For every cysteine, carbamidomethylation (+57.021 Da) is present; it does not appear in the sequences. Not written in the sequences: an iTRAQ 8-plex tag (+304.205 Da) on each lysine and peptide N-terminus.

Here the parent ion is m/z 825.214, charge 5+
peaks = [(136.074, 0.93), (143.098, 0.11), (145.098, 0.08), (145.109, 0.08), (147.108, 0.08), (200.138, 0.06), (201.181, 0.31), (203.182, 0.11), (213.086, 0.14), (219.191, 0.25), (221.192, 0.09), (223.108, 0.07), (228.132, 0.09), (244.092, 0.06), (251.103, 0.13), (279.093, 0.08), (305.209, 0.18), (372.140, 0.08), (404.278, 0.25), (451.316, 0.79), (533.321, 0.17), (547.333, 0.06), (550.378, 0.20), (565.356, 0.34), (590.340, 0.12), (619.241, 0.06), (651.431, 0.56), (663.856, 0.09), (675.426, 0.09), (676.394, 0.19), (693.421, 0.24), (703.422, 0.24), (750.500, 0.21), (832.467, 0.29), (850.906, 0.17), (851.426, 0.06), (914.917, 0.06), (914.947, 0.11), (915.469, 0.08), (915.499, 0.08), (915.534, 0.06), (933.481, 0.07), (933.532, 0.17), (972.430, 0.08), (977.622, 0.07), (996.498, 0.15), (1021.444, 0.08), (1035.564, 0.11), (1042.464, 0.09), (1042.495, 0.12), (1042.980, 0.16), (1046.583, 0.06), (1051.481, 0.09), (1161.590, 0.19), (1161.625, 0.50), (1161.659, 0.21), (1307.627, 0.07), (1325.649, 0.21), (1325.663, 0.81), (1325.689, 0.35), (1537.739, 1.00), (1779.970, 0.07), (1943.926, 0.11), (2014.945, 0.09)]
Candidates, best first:
#1 SFGREDITDPDYQN[Deamidated]ASYVFYDENLNLVTVK 80%
#2 SFGREDITDPDYQ[Deamidated]NASYVFYDENLNLVTVK 5%
#3 another sequence or form 15%
The peaks do not settle the modification site.
Neutral mass: 4121.034 Da
Assignments, taking the likeliest candidate:
| m/z | ion |
|---|---|
| 451.316 | y1 |
| 550.378 | y2 |
| 651.431 | y3 |
| 750.500 | y4 |
| 977.622 | y6 |
| 996.498 | b6 |
| 1325.663 | b9 |
| 1537.739 | b11 |
| 850.906 | b12++ |
| 914.947 | b13++ |
| 2014.945 | b15 |
| 1051.481 | b16++ |
| 1042.464 | b16-H2O++ |
| 1042.980 | b16-NH3++ |
| 200.138 | int(NL-CO) |
| 213.086 | int(DP) |
| 223.108 | int(SY-CO) |
| 228.132 | int(NL) |
| 244.092 | int(QN[Deamidated]) |
| 251.103 | int(SY) |
| 136.074 | immonium Y |
| 305.209 | intact tag |

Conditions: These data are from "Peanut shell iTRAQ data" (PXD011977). Sample origin: Arachis hypogaea. Experimental condition: run type: fraction series; material: shell; extract: high-pH reversed-phase peptide fraction; itraq channels: mixed treatment conditions. Digestion: trypsin. MS/MS acquired on TripleTOF 5600.